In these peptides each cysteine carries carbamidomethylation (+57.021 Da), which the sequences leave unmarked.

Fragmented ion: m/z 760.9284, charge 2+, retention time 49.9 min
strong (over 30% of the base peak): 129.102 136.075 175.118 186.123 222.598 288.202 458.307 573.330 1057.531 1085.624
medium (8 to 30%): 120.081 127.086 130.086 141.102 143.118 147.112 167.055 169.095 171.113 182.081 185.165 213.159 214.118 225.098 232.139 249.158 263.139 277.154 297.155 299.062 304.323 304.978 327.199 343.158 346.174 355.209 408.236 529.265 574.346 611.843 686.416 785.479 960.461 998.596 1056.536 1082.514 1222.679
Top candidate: AVQHSNVVIN[Deamidated]LIGR 0.99
PTMs: deamidation on N10
Elemental formula: C66H113N21O20
Explained intensity: 32%
Bonds covered: 10 of 13
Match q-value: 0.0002
Neutral mass: 1519.842 Da
What each peak is:
a2	143.118
b2	171.113
y1	175.118
y2	232.139
y4	458.307
y5	573.330
y11++	611.843
y6	686.416
y7	785.479
y9	998.596
y10	1085.624
y11	1222.679

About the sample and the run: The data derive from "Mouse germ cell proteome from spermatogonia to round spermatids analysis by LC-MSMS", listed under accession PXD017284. Species sampled: Mus musculus. The sample: material: male germ cells; fraction: fraction 3. enzyme=trypsin. Instrument and fragmentation method: Q Exactive HF, HCD.